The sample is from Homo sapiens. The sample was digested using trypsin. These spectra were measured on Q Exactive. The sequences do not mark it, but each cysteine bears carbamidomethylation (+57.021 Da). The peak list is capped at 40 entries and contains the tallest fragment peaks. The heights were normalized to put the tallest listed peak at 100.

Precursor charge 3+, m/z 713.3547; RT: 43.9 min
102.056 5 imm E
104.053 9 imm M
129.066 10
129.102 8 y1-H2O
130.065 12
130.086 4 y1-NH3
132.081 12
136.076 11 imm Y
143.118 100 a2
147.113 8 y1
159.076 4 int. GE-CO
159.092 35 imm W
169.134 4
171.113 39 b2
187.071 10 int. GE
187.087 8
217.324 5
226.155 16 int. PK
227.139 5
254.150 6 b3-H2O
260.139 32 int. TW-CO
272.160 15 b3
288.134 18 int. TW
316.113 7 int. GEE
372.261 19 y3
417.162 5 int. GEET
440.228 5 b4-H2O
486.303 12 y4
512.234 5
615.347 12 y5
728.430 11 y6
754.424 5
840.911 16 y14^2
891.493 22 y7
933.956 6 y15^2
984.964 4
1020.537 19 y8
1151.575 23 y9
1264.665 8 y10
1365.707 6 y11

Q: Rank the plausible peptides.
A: GITWGEETLMEYLENPKK 0.99